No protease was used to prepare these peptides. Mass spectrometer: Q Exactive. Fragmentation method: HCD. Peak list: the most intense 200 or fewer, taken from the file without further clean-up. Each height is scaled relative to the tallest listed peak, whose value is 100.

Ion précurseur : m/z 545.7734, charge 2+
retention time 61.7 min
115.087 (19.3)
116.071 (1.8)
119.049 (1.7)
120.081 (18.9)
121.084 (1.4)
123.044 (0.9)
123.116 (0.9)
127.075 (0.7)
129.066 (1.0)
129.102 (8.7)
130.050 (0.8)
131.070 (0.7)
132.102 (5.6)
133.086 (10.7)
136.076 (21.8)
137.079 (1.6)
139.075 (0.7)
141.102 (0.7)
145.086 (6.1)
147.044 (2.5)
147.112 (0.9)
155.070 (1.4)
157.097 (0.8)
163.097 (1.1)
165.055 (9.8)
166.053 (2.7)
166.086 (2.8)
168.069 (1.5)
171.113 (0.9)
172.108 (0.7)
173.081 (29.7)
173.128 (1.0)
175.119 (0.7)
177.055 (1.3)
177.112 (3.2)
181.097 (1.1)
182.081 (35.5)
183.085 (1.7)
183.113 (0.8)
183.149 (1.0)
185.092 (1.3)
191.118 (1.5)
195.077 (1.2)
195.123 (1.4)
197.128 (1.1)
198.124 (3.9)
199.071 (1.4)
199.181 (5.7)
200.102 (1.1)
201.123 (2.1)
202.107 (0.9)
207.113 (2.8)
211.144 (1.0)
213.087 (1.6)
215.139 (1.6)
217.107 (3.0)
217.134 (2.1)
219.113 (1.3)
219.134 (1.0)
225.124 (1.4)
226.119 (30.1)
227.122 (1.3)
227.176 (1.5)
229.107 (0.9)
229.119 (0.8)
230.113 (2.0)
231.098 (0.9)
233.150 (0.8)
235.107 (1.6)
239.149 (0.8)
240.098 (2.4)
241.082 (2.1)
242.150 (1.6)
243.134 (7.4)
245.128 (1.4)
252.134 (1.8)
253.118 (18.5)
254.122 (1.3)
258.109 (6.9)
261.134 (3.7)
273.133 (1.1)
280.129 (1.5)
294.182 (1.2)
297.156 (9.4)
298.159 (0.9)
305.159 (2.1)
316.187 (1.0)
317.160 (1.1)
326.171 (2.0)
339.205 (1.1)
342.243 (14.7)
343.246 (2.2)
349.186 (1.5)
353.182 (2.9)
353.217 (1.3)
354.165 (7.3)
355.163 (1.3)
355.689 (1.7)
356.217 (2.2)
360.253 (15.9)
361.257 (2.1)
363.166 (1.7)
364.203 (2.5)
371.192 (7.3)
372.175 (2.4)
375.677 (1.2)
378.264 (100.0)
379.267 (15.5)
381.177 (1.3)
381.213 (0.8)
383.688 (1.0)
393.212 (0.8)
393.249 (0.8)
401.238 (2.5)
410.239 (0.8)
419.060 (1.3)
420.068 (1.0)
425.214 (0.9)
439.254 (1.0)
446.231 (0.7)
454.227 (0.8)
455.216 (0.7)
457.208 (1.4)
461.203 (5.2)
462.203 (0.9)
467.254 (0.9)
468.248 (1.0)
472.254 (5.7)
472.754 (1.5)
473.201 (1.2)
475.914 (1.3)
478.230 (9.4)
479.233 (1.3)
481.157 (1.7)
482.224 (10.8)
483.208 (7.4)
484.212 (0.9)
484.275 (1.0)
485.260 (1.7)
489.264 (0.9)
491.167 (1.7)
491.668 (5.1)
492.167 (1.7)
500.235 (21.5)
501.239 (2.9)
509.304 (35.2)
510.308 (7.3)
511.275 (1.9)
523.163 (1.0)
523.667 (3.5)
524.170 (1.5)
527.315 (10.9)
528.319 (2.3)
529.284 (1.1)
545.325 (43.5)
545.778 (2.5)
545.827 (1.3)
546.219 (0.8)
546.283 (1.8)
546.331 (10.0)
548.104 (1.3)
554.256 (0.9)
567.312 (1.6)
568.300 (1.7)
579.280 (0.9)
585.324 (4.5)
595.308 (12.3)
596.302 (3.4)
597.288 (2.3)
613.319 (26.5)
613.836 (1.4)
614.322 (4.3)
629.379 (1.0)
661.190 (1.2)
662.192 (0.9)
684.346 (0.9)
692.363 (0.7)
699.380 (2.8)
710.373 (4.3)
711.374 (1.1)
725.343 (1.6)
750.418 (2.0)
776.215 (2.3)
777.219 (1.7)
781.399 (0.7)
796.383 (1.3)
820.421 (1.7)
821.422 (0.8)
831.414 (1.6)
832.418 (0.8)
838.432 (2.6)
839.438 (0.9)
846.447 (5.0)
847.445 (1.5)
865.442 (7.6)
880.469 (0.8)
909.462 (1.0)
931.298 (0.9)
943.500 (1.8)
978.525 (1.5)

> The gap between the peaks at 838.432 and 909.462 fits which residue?
Peak-to-peak difference 71.030; matches alanine (A), residue mass 71.037.

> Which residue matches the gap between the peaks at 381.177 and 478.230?
Gap of 97.053 observed, consistent with residue mass 97.053 for proline (P).

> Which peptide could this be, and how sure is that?
QELEIPQAY
Certainty: 99%

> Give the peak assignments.
y1 182.081; y2 253.118; y3 381.177; y4 478.230; b2 258.109; b3 371.192; b4 500.235; b5 613.319; b6 710.373; b7 838.432; b8 909.462; y2-H2O 235.107; y3-H2O 363.166; y4-NH3 461.203; b2-H2O 240.098; b2-NH3 241.082; b3-H2O 353.182; b3-NH3 354.165; b4-H2O 482.224; b4-NH3 483.208; b5-H2O 595.308; b6-H2O 692.363; b7-H2O 820.421; a2 230.113; a5 585.324; prec²⁺ 545.778; internal-PQA 297.156; internal-IPQ 339.205; internal-LEI 356.217; internal-ELE 372.175; internal-IPQA 410.239; internal-EIPQ 468.248; internal-ELEI 485.260; imm Y 136.076; imm Y 13C 137.079; y1 13C 183.085; y2 13C 254.122; internal-PQA 13C 298.159; y4-NH3 13C 462.203; y4 13C 479.233; b4-NH3 13C 484.212; b4 13C 501.239; prec²⁺ 13C 546.283; b5 13C 614.322; b6 13C 711.374; b7-H2O 13C 821.422; b7 13C 839.438